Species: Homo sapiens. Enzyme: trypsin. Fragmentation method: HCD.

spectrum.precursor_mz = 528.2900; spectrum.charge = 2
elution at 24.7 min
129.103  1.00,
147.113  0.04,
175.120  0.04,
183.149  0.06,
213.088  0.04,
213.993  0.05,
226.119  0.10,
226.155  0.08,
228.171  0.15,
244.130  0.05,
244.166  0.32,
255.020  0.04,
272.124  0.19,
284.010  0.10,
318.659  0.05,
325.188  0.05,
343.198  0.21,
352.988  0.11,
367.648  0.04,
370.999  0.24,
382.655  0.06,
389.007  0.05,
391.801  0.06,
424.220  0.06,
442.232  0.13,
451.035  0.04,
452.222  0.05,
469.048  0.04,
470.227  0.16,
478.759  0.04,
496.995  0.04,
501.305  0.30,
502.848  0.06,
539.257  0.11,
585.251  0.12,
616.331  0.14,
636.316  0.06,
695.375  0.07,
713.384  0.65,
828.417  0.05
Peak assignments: 147.11 y1 +K, 244.17 y2 +P, 501.31 y5 +SGL, 616.33 y6 +N[+0.9840], 713.38 y7 +P, 828.42 y8 +D, 478.76 y9^2 +K, 228.17 b2 +VK, 343.20 b3 +D, 129.10 y1-18, 226.16 y2-18, 695.38 y7-18, 325.19 b3-18, 470.23 int(PN[+0.9840]SGL)
Candidate: VKDPN[+0.9840]SGLPK
Confidence: very high, 99%
Mods: deamidation on N5
Molecular formula: C46H78N12O16
Calculated mass: 1054.5659 Da
Error: -0.4 ppm
Bond coverage: 7 of 9
Protein: Drebrin-like protein (DBNL, Q9UJU6)
Position in protein: 69-78
Taxon: Homo sapiens
Observed mass: 1054.565 Da